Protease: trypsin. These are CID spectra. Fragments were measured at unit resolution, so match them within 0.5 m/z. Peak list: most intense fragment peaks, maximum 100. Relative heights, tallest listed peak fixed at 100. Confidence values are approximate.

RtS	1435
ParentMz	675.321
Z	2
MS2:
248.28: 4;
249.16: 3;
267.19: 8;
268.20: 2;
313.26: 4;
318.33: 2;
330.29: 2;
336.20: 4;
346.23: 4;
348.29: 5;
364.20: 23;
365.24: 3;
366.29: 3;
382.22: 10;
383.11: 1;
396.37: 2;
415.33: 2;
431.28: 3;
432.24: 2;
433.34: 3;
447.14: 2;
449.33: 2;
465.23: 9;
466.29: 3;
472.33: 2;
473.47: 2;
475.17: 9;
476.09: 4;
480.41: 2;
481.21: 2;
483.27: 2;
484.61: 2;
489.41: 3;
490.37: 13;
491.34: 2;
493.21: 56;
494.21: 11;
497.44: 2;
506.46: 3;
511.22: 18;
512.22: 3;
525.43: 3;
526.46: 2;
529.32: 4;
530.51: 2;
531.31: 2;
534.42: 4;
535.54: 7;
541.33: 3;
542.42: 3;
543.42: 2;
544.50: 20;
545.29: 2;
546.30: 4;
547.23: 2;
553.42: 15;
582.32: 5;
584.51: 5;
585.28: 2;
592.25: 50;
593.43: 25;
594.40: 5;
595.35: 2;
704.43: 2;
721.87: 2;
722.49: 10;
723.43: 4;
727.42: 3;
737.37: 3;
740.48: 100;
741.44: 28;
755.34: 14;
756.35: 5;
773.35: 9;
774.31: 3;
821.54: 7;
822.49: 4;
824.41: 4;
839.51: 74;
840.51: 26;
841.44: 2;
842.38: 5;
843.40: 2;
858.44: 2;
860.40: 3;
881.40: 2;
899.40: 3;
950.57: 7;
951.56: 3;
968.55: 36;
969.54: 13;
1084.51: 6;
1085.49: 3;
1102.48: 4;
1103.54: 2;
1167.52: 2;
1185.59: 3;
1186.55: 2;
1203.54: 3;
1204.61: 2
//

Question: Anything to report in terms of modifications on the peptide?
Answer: Yes, the following: carbamidomethylation on K9.

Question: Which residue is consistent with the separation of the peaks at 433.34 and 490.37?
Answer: With a residue mass of 57.02, glycine (G) matches the gap of 57.03.

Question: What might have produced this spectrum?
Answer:
- EDHEVYSGK(cam)TK - highly likely, 90%

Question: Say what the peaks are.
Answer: 248.28 [y2]; 364.20 [b3-H2O]; 365.24 [b3-H2O M+1]; 382.22 [b3]; 383.11 [b3 M+1]; 433.34 [y3]; 472.33 [y4-H2O]; 490.37 [y4]; 491.34 [y4 M+1]; 493.21 [b4-H2O]; 494.21 [b4-H2O M+1]; 511.22 [b4]; 512.22 [b4 M+1]; 544.50 [y9-H2O++]; 553.42 [y9++]; 582.32 [a5]; 592.25 [b5-H2O]; 593.43 [b5-H2O M+1]; 722.49 [y6-H2O]; 740.48 [y6]; 741.44 [y6 M+1]; 755.34 [b6-H2O]; 756.35 [b6-H2O M+1]; 773.35 [b6]; 774.31 [b6 M+1]; 821.54 [y7-H2O]; 839.51 [y7]; 840.51 [y7 M+1]; 842.38 [b7-H2O]; 843.40 [b7-H2O M+1]; 860.40 [b7]; 899.40 [b8-H2O]; 950.57 [y8-H2O]; 968.55 [y8]; 969.54 [y8 M+1]; 1084.51 [b9-H2O]; 1102.48 [b9]; 1103.54 [b9 M+1]; 1185.59 [b10-H2O]; 1203.54 [b10]; 1204.61 [b10 M+1]